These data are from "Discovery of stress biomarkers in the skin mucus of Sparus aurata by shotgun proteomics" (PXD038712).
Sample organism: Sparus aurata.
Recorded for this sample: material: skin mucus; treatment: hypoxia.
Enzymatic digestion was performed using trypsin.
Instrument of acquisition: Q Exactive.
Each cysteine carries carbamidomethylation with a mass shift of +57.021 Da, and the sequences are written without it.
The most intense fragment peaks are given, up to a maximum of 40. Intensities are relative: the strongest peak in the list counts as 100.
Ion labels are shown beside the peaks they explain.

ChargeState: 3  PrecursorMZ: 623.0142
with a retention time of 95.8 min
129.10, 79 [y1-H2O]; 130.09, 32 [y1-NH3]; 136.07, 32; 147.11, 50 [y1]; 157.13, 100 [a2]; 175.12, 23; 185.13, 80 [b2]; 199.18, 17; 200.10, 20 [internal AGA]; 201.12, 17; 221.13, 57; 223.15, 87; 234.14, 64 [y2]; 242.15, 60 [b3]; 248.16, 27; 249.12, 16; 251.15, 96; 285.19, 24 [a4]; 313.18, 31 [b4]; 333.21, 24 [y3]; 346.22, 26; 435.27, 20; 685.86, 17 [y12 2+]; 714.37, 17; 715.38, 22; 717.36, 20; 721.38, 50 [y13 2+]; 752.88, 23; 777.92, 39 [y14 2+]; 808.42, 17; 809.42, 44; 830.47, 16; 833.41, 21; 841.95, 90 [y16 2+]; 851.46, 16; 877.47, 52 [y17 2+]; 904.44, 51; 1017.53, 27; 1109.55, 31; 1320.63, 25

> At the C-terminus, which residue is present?
It is lysine (K).

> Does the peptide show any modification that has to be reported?
No modification to report.

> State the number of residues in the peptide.
Length: 18 residues.

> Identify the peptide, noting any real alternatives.
1. LAGALAEEGRPLDQIVSK | firm, 99%
Apparently also in the isolation window: HLLALSSELANARDETK/3 at m/z 623.33, with y2 248.16, b2 251.15, b4 435.27, y7 833.41, b8 851.46, y8 904.44, y9 1017.53, y12 1320.63